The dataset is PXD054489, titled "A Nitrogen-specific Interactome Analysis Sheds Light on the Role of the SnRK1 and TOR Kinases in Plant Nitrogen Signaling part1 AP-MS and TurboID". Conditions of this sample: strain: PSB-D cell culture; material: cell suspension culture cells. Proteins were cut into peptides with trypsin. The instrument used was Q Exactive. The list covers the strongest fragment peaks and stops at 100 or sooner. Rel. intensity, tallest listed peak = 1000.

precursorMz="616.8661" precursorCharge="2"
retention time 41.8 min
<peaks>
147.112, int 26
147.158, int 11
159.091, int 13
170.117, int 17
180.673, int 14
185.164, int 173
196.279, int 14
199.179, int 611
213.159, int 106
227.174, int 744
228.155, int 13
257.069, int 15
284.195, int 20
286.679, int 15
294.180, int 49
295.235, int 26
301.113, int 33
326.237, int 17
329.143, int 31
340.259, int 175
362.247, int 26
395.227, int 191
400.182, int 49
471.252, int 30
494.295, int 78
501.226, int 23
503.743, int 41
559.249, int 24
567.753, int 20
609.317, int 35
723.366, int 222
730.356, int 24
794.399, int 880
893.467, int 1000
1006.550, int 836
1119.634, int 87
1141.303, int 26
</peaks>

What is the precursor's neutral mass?
1231.718 Da. Working: subtract the proton mass 1.00728 from the m/z, then multiply by 2.

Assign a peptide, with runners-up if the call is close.
LLIVANDVTFK [99%]

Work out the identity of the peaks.
147.112 y1 | 185.164 int(IV-CO) | 199.179 a2 | 213.159 int(IV) | 227.174 b2 | 284.195 int(IVA) | 294.180 y2 | 301.113 int(AND) | 329.143 int(NDV) | 340.259 b3 | 395.227 y3 | 400.182 int(VAND) | 494.295 y4 | 609.317 y5 | 723.366 y6 | 794.399 y7 | 893.467 y8 | 1006.550 y9 | 1119.634 y10

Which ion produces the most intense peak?
m/z: 893.467 | Ion: y8 | Description: the last 8 residues (VANDVTFK), charge 1+

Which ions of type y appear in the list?
y1, y2, y3, y4, y5, y6, y7, y8, y9 and y10.

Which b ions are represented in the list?
b2 and b3.